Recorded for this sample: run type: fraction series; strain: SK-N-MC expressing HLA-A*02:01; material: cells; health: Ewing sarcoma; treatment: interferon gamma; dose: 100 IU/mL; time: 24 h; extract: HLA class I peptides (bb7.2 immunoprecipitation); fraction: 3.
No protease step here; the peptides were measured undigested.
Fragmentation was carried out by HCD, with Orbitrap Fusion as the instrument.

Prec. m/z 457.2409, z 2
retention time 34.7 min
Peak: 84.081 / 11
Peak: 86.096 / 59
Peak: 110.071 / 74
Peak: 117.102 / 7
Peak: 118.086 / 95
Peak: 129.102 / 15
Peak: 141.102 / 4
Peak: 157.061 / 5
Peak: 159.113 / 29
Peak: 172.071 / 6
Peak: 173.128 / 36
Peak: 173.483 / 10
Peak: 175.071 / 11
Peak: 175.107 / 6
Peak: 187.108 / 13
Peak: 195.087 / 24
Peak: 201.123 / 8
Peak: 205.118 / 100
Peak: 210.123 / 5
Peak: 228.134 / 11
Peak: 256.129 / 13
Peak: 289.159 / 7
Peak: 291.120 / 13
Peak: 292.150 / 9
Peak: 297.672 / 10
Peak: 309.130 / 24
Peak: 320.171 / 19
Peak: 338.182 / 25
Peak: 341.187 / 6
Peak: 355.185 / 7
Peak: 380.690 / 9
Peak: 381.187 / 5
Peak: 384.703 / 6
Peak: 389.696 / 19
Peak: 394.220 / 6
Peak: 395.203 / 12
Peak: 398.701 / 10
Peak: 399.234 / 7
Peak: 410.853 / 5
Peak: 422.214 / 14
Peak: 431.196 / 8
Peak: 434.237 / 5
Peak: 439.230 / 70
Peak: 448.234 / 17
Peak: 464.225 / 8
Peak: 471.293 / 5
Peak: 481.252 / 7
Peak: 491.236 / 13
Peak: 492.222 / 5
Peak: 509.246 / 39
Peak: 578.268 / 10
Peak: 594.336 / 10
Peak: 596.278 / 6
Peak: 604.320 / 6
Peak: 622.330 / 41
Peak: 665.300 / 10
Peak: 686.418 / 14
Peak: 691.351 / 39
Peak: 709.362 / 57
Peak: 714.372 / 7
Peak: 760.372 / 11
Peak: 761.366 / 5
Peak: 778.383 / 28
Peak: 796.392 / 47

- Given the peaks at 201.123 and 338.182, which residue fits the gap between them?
  That is a gap of 137.059, so it matches histidine (H) (residue mass 137.059).

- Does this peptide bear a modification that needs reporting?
  No modification to report.

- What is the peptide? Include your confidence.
  SIHGNLSSV (99%)

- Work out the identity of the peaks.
  205.118 (y(2)) | 118.086 (y(1)) | 110.071 (imm. H) | 86.096 (imm. L/I) | 709.362 (b(7)) | 796.392 (b(8)) | 622.330 (b(6)) | 691.351 (b(7)-18) | 509.246 (b(5)) | 173.128 (a(2)) | 778.383 (b(8)-18) | 338.182 (b(3)) | 195.087 (int(HG)) | 309.130 (int(HGN)) | 389.696 (b(8)-18^2) | 320.171 (b(3)-18) | 448.234 (p-18^2) | 422.214 (int(IHGN)) | 491.236 (b(5)-18) | 187.108 (y(2)-18) | 395.203 (b(4)) | 228.134 (int(NL)) | 175.071 (int(SS)) | 398.701 (b(8)^2) | 594.336 (a(6)) | 292.150 (y(3)) | 201.123 (b(2)) | 355.185 (b(7)^2) | 481.252 (a(5)) | 604.320 (b(6)-18) | 172.071 (int(GN)) | 492.222 (b(5)-17) | 157.061 (int(SS-18))

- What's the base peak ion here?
  m/z: 205.118 | Ion: y(2) | Description: the last 2 residues (SV), charge 1+

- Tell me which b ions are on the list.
  b2, b3, b4, b5, b6, b7 and b8.